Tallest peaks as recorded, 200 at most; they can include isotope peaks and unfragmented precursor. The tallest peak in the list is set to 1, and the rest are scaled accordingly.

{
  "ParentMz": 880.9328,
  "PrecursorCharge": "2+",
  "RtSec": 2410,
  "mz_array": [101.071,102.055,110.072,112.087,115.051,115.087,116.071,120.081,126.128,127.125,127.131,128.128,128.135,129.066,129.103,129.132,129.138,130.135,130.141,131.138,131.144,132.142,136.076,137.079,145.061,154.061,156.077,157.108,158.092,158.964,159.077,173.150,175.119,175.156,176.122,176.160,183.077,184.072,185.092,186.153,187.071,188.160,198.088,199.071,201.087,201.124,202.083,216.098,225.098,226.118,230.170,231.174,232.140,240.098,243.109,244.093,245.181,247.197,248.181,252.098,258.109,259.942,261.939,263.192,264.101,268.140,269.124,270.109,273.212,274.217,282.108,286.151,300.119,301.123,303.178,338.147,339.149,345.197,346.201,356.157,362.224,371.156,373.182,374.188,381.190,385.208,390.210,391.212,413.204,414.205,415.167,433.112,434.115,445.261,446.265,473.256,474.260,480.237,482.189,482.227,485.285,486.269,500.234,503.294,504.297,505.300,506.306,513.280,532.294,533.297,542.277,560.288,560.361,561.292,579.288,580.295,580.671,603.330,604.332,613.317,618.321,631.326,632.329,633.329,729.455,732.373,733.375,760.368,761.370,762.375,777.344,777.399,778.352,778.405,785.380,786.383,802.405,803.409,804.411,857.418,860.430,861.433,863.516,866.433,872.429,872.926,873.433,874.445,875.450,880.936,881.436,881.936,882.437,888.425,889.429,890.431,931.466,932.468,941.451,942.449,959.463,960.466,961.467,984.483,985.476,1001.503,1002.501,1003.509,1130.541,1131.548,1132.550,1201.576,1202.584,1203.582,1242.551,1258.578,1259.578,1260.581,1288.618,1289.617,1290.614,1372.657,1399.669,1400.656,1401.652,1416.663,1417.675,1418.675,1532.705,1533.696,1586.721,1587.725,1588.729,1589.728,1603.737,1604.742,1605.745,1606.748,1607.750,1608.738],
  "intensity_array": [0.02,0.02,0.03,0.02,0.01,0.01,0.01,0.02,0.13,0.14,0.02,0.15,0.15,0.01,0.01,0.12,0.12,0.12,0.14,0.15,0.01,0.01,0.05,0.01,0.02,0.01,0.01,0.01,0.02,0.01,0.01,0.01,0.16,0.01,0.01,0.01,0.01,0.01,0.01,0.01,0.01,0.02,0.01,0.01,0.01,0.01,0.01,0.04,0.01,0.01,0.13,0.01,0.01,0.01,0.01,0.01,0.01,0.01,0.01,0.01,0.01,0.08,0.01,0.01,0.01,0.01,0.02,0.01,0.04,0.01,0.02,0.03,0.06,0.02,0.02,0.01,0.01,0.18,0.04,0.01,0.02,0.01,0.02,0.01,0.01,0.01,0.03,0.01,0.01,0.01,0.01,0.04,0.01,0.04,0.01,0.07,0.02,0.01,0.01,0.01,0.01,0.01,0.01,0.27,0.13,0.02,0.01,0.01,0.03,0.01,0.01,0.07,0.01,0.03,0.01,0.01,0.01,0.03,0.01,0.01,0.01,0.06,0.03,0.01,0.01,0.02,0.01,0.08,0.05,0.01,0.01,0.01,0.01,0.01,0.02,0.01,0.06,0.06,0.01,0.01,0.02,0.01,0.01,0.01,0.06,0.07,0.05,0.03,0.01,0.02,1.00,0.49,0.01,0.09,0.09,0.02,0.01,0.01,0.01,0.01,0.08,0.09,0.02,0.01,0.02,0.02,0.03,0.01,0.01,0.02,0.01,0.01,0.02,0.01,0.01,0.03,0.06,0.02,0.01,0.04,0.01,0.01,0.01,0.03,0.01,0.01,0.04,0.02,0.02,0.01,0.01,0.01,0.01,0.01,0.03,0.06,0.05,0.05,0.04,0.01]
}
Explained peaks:
* 101.071 = imm. Q
* 102.055 = imm. E
* 112.087 = imm. R-NH3
* 126.128 = tag reporter
* 127.125 = tag reporter
* 127.131 = tag reporter
* 128.128 = tag reporter
* 128.135 = tag reporter
* 129.132 = tag reporter
* 129.138 = tag reporter
* 130.135 = tag reporter
* 130.141 = tag reporter
* 131.138 = tag reporter
* 131.144 = tag reporter
* 132.142 = tag reporter 13C
* 157.108 = y1-H2O
* 158.092 = y1-NH3
* 159.077 = int. SA
* 175.119 = y1
* 176.122 = y1 13C
* 183.077 = int. AE-H2O
* 185.092 = int. PS
* 198.088 = int. QS-H2O
* 201.087 = int. AE
* 201.124 = int. LS
* 216.098 = int. QS
* 230.170 = tag ion
* 231.174 = tag ion 13C
* 240.098 = int. EQ-H2O
* 258.109 = int. EQ
* 282.108 = int. PSD-H2O
* 286.151 = y2-NH3
* 300.119 = int. PSD
* 301.123 = int. PSD 13C
* 303.178 = y2
* 345.197 = b1
* 346.201 = b1 13C
* 371.156 = int. APSD
* 373.182 = y3-NH3
* 374.188 = y3-NH3 13C
* 390.210 = y3
* 391.212 = y3 13C
* 413.204 = int. PSDL
* 445.261 = a2
* 446.265 = a2 13C
* 473.256 = b2
* 474.260 = b2 13C
* 485.285 = y4-H2O
* 486.269 = y4-NH3
* 500.234 = int. PSDLS
* 503.294 = y4
* 504.297 = y4 13C
* 505.300 = y4 13C2
* 506.306 = y4 13C3
* 532.294 = a3
* 533.297 = a3 13C
* 542.277 = b3-H2O
* 560.288 = b3
* 561.292 = b3 13C
* 603.330 = a4
* 604.332 = a4 13C
* 613.317 = b4-H2O
* 618.321 = y5
* 631.326 = b4
* 632.329 = b4 13C
* 633.329 = b4 13C2
* 732.373 = a5
* 733.375 = a5 13C
* 760.368 = b5
* 761.370 = b5 13C
* 762.375 = b5 13C2
* 785.380 = y7-NH3
* 786.383 = y7-NH3 13C
* 802.405 = y7
* 803.409 = y7 13C
* 804.411 = y7 13C2
* 860.430 = a6
* 861.433 = a6 13C
* 872.429 = precursor-NH3²⁺
* 872.926 = precursor-NH3²⁺ 13C
* 873.433 = precursor-NH3²⁺ 13C2
* 880.936 = precursor²⁺
* 888.425 = b6
* 889.429 = b6 13C
* 890.431 = b6 13C2
* 931.466 = a7
* 941.451 = b7-H2O
* 959.463 = b7
* 960.466 = b7 13C
* 961.467 = b7 13C2
* 984.483 = y9-NH3
* 1001.503 = y9
* 1130.541 = y10
* 1201.576 = y11
* 1258.578 = b10
* 1288.618 = y12
* 1416.663 = y13
Assignment: [TMT6plex]-DQSAEQAPSDLSQR
ID confidence: 99%
Other contenders: nothing close
PTMs: a TMT 6/10/11-plex tag on the N-terminus
Intensity explained: 58%
Backbone bonds with an ion: 12 of 13
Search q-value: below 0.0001
Measured neutral mass: 1759.851 Da
Order not shown by the fragments: P8-S9

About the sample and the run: Derived from Mus musculus. Experimental condition: material: CD4+ T cell blasts; extract: streptavidin affinity purification; mixed: p110δ-AviTag vs control pull-down, unstimulated vs TCR-stimulated. Digest: trypsin. Data were collected with HCD fragmentation on Q Exactive Plus.